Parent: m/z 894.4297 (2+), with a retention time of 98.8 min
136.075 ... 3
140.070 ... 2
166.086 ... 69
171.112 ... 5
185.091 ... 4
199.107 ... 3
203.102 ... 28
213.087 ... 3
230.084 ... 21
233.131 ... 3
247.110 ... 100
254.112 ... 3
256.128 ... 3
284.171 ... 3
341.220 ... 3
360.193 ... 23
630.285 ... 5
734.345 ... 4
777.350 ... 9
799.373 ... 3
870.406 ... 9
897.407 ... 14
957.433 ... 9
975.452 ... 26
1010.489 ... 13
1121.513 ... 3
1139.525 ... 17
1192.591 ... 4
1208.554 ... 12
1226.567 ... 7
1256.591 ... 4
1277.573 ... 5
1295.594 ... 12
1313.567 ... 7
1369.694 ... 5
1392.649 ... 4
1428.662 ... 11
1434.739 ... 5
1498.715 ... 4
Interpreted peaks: immonium Y at 136.075, y2-18 at 185.091, y2 at 203.102, b2 at 247.110, b3 at 360.193, b11-64 at 1192.591, b11 at 1256.591, y13 at 1428.662, b13 at 1498.715
Top hit: VM(ox)IPTAPHTEYIESSP
Conf.: 90%
Modifications: oxidation on M2
Molecular formula: C79H122N18O27S
Cleavages seen: 5 of 15
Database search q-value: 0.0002
Measured neutral mass: 1786.845 Da

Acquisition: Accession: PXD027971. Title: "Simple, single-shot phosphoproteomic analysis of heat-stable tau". The study covers Macaca mulatta and Rattus norvegicus. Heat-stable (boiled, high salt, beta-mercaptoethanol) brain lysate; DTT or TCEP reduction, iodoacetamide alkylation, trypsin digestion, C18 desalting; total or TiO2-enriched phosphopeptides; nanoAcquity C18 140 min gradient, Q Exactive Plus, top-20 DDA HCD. Cleavage enzyme: trypsin.